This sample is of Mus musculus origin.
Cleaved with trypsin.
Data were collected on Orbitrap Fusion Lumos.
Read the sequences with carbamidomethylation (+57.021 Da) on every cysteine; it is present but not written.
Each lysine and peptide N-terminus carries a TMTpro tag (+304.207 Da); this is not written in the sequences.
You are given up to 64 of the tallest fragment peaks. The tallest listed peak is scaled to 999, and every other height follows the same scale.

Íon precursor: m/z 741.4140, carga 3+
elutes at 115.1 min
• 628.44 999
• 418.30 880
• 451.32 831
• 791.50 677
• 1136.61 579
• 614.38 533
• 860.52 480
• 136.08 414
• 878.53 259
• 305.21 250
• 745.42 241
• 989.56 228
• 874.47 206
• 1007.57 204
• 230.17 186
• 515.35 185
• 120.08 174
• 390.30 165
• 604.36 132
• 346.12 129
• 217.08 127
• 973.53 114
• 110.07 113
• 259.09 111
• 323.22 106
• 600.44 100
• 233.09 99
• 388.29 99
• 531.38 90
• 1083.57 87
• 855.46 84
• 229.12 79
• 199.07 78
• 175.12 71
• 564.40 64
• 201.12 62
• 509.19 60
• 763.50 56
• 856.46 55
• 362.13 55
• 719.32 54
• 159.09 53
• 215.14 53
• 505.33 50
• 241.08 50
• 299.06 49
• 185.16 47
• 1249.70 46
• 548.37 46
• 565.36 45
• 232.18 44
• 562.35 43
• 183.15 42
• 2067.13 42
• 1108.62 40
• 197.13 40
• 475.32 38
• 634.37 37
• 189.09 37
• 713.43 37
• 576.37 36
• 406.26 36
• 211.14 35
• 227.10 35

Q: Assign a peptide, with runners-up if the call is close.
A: LPIYSEEIVEMYK (99%)

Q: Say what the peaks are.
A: y1 at 451.32 | y2 at 614.38 | y3 at 745.42 | y4 at 874.47 | y5 at 973.53 | b1 at 418.30 | b2 at 515.35 | b3 at 628.44 | b4 at 791.50 | b5 at 878.53 | b6 at 1007.57 | b7 at 1136.61 | b8 at 1249.70 | y4-18 at 856.46 | b5-18 at 860.52 | b6-18 at 989.56 | a1 at 390.30 | a3 at 600.44 | a4 at 763.50 | a7 at 1108.62 | int. PI-28 at 183.15 | int. SE-28 at 189.09 | int. SE-18 at 199.07 | int. VE-28 at 201.12 | int. PI at 211.14 | int. SE at 217.08 | int. VE at 229.12 | int. EE-18 at 241.08 | int. EE at 259.09 | int. SEE at 346.12 | int. YSEE at 509.19 | int. PIYSEE at 719.32 | immonium Y at 136.08 | intact tag at 305.21

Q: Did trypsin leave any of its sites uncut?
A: No missed sites.

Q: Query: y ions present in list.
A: y1, y2, y3, y4 and y5.

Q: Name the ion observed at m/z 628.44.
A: mz=628.44; ion=b3; description=the first 3 residues (LPI), charge 1+